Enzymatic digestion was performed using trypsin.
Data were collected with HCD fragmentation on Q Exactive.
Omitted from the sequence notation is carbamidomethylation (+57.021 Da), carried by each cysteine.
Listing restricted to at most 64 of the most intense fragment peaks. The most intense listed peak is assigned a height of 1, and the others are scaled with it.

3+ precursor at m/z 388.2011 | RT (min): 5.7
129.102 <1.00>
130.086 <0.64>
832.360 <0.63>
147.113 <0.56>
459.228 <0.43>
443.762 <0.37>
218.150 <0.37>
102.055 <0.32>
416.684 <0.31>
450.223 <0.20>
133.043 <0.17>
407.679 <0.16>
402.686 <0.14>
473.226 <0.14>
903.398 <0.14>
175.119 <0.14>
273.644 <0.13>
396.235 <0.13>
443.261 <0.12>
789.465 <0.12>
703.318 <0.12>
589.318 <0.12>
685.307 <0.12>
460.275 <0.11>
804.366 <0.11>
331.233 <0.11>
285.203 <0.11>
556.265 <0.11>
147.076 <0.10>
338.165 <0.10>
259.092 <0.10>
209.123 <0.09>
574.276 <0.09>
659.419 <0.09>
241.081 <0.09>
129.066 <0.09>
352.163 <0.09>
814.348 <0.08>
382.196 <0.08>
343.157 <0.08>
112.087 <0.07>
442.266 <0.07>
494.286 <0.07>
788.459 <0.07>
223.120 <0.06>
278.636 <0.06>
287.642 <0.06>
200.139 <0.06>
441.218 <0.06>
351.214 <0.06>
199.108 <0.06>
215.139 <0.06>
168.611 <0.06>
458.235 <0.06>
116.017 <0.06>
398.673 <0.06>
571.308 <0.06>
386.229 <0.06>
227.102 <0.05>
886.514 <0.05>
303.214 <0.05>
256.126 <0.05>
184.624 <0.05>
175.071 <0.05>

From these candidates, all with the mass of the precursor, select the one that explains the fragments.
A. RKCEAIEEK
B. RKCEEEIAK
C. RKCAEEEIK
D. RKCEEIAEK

Option B, RKCEEEIAK.

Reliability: secure
Ion assignments:
102.055: imm(E)
112.087: imm(R-NH3)
129.102: y1-H2O
130.086: y1-NH3
133.043: imm(C(cam))
147.113: y1
200.139: y2-H2O
218.150: y2
223.120: b3(2+)
241.081: internal-EE-H2O
259.092: internal-EE
278.636: b4-H2O(2+)
285.203: b2
287.642: b4(2+)
331.233: y3
343.157: b5-H2O(2+)
352.163: b5(2+)
382.196: parent-H2O(3+)
407.679: b6-H2O(2+)
416.684: b6(2+)
442.266: y4-H2O
460.275: y4
473.226: b7(2+)
556.265: b4-H2O
571.308: y5-H2O
574.276: b4
589.318: y5
685.307: b5-H2O
703.318: b5
804.366: a6
814.348: b6-H2O
832.360: b6